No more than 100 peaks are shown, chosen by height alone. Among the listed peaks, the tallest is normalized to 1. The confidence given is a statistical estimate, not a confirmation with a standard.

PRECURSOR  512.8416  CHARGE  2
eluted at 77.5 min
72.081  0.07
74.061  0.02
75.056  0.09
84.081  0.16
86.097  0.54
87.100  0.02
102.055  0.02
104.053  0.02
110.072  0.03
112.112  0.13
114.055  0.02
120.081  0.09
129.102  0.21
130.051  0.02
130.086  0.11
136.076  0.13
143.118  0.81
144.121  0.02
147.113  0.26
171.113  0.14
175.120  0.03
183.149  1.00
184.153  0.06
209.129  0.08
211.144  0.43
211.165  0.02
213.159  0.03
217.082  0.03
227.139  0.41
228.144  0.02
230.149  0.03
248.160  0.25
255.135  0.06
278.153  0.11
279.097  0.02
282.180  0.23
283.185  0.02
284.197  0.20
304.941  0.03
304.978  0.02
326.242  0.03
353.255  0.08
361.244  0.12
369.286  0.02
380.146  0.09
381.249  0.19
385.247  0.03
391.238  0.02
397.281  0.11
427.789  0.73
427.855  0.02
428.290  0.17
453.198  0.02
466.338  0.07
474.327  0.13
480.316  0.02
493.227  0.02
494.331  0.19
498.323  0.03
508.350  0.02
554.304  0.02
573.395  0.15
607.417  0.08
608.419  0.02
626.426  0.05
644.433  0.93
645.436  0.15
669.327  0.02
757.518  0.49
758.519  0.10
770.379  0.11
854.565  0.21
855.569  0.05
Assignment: GIPLAVLLTK
Confidence: 99%
Modifications: none | Calculated mass: 1023.6692 Da | Mass error: -0.6 ppm | Intensity explained: 82% | Bond coverage: 8 of 9 | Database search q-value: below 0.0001 | Source protein: TLDc domain-containing protein (DPMN_148971, A0A9D4FCS5) | Protein positions: 374-383
Fragment assignments:
imm V	72.081
imm T	74.061
imm K-NH3	84.081
imm L/I	86.097
imm L/I iso1	87.100
y1-H2O	129.102
y1-NH3	130.086
a2	143.118
a2 iso1	144.121
y1	147.113
b2	171.113
int IP-CO	183.149
int IP-CO iso1	184.153
int IP	211.144
int VL	213.159
y2-H2O	230.149
y2	248.160
int PLA	282.180
int PLA iso1	283.185
int LAV	284.197
int VLL	326.242
a4	353.255
y3	361.244
b4	381.249
int LAVL	397.281
y8++	427.789
y8++ iso1	428.290
y4	474.327
int PLAVL	494.331
y5	573.395
int PLAVLL	607.417
int PLAVLL iso1	608.419
y6-H2O	626.426
y6	644.433
y6 iso1	645.436
y7	757.518
y7 iso1	758.519
y8	854.565
y8 iso1	855.569

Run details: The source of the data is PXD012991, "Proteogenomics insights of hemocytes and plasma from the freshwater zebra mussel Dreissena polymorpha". Species of origin: Dreissena polymorpha. The protease here was trypsin. Recorded on Q Exactive.